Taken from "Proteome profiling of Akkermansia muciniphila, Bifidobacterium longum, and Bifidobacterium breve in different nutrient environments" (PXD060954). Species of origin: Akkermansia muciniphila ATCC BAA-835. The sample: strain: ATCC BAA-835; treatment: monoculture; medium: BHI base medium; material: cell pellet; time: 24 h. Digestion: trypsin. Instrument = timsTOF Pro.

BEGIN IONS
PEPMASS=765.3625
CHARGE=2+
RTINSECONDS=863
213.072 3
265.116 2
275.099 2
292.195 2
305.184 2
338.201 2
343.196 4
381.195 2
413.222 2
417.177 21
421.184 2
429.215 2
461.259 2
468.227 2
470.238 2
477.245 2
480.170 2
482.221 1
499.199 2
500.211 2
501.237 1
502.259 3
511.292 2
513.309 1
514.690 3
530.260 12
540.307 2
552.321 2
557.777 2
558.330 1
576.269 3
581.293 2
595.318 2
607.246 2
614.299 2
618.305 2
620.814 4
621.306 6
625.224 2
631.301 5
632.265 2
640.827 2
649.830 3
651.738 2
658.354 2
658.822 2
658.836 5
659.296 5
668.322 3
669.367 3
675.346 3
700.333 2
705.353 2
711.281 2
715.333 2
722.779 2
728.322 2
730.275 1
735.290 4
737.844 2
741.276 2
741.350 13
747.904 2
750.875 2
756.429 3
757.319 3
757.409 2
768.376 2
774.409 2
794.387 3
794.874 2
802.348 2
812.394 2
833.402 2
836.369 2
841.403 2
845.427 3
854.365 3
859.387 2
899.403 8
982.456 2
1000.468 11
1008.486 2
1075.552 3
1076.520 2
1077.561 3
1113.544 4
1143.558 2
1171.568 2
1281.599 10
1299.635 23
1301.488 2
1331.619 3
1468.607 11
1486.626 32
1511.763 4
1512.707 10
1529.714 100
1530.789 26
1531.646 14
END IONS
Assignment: TEWITSADDHNIK (prob. 0.99)
Theoretical neutral mass: 1528.7158 Da; Intensity explained: 43%; Bonds covered: 7 of 12; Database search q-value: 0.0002; From protein: YbjN domain-containing protein (Amuc_1940, B2UNN7); Residues: 23-35; Organism: Akkermansia muciniphila; Observed mass: 1528.710 Da; Specificity: one end was not made by the enzyme
Annotated peaks: precursor (1529.714), y11 (1299.635), b3 (417.177), y6 (741.350), b4 (530.260), y9 (1000.468), y11-H2O (1281.599), b5 (631.301), y10 (1113.544), y7-H2O (794.387), internal EWI (429.215), y7 (812.394), y4 (511.292), b6-H2O (700.333), y9-H2O (982.456)